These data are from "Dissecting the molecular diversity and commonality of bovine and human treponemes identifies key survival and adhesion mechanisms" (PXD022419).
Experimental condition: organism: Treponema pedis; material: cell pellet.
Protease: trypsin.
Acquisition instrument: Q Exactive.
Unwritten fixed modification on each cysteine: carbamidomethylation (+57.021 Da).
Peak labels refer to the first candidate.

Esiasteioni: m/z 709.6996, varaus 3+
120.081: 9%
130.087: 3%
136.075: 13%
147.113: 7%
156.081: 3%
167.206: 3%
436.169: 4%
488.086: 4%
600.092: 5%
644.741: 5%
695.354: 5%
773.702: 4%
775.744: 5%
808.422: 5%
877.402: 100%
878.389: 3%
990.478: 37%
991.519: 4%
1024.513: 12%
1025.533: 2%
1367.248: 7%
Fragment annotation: 147.113: y1, 695.354: y5, 1024.513: y8, 877.402: b7, 990.478: b8, 130.087: y1-NH3, 120.081: Imm-F, 136.075: Imm-Y
Best match: RIEYAEDLITDIQCFIK, probability 0.90
Cleavages seen: 5 of 16 | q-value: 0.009 | Source protein: Ribosomal subunit interface protein (TPE_1978, S5ZPA6) | Residues: 39-55 | Precursor neutral mass: 2126.077 Da | Residues the ladder does not order: R1-D7, T10-I12, Q13-I16